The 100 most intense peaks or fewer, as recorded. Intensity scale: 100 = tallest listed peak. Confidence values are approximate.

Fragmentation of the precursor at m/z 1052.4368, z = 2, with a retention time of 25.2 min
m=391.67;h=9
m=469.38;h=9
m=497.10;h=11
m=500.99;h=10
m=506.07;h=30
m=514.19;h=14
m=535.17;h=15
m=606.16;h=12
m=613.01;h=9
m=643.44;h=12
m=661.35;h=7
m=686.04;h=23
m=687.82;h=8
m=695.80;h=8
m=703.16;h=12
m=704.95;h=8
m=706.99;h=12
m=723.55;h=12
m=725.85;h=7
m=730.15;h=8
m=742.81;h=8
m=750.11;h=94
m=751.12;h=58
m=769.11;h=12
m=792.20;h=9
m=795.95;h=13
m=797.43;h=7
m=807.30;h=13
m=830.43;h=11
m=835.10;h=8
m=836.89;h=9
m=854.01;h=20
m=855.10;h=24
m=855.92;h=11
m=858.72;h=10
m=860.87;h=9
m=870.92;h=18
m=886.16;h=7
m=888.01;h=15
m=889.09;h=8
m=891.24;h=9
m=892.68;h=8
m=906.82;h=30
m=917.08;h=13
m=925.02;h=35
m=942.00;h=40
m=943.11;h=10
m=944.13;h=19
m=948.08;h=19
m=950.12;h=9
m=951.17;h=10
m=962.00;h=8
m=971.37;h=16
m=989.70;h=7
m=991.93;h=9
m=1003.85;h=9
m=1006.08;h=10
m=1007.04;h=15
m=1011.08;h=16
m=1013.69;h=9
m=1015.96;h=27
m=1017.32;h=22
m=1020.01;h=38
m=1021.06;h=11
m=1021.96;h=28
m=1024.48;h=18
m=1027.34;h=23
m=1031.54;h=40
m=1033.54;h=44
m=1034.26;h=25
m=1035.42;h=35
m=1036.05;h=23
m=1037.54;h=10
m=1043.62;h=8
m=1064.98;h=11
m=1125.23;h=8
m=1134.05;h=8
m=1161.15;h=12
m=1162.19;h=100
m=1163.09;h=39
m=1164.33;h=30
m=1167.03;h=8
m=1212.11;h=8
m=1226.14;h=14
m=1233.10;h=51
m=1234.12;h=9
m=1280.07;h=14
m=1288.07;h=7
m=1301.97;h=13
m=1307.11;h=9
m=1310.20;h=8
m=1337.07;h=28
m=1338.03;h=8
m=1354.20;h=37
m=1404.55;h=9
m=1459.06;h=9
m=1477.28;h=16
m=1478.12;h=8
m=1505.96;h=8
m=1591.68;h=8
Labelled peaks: 506.07: y4+; 750.11: y6+; 950.12: y8+; 1064.98: y9+; 1162.19: y10+; 1233.10: y11+; 870.92: b8+; 942.00: b9+; 1354.20: b13+; 854.01: b8-NH3+; 925.02: y16++ or b9-NH3+; 751.12: y6+ iso1; 943.11: b9+ iso1; 1163.09: y10+ iso1; 1234.12: y11+ iso1
Ranking:
1. SPAEENNEAPN[Deamidated]AEPM[Oxidation]ETEK, outside chance

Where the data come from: Protein digestion was performed with trypsin. Ions fragmented via CID. Low-resolution MS/MS; allow 0.5 m/z on fragment masses.